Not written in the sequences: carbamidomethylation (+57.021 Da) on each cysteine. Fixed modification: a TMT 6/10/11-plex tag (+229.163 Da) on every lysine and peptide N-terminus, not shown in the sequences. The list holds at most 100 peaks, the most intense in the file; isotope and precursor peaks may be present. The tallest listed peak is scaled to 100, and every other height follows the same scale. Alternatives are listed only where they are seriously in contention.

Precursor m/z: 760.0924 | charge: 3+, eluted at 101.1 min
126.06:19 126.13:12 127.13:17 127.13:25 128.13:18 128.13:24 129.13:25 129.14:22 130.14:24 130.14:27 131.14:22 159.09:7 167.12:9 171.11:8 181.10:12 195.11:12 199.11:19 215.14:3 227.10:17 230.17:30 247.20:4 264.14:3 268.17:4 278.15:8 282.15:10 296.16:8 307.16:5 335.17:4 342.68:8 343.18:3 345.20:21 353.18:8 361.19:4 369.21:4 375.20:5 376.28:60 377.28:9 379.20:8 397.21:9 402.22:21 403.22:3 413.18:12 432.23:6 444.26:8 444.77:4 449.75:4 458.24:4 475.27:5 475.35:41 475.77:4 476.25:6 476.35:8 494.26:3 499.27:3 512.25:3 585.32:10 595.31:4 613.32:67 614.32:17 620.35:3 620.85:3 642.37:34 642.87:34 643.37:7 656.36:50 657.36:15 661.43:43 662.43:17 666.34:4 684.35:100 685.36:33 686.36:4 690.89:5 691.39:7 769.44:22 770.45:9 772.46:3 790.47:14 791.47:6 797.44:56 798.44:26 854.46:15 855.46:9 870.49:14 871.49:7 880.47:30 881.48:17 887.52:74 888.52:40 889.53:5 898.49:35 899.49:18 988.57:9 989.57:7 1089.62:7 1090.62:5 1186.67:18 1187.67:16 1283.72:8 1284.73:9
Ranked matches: {"DGPNALTPPPTTPEWVK": "99%"}
PTMs: only the fixed ones | Molecular formula: C99[13C]8H166N22[15N]2O30 | Explained intensity: 91% | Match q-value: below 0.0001
Peak identities:
reporter ion: 126.13
reporter ion: 127.13
reporter ion: 127.13
reporter ion: 128.13
reporter ion: 128.13
reporter ion: 129.13
reporter ion: 129.14
reporter ion: 130.14
reporter ion: 130.14
reporter ion: 131.14
imm(W): 159.09
internal PP-28: 167.12
internal TP-28: 171.11
internal TP-18: 181.10
internal PP: 195.11
internal TP: 199.11
internal LT: 215.14
internal PE: 227.10
intact tag: 230.17
internal TPP-18: 278.15
internal TPP: 296.16
b1: 345.20
y1: 376.28
y1 iso1: 377.28
internal PPTT: 397.21
b2: 402.22
b2 iso1: 403.22
internal PEW: 413.18
y5^2: 444.26
y5^2 iso1: 444.77
y2: 475.35
y2 iso1: 476.35
internal PPPTT: 494.26
b3: 499.27
internal PEWV: 512.25
y8-17^2: 585.32
b4-18: 595.31
b4: 613.32
b4 iso1: 614.32
y9^2: 642.37
y9^2 iso1: 642.87
y9^2 iso2: 643.37
a5: 656.36
a5 iso1: 657.36
y3: 661.43
y3 iso1: 662.43
b5-18: 666.34
b5: 684.35
b5 iso1: 685.36
b5 iso2: 686.36
y10^2: 690.89
y10^2 iso1: 691.39
a6: 769.44
a6 iso1: 770.45
y4-18: 772.46
y4: 790.47
y4 iso1: 791.47
b6: 797.44
b6 iso1: 798.44
y5-17: 870.49
y5-17 iso1: 871.49
b7-18: 880.47
b7-18 iso1: 881.48
y5: 887.52
y5 iso1: 888.52
y5 iso2: 889.53
b7: 898.49
b7 iso1: 899.49
y6: 988.57
y6 iso1: 989.57
y7: 1089.62
y7 iso1: 1090.62
y8: 1186.67
y8 iso1: 1187.67
y9: 1283.72
y9 iso1: 1284.73

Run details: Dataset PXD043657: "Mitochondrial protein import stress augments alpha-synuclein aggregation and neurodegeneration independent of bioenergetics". The sample was prepared from Mus musculus. Sample conditions: material: spinal cord, Triton X-100 insoluble fraction; extract: 0.5% Triton X-100 insoluble fraction. The digest was prepared with trypsin. Spectra from Orbitrap Fusion Lumos.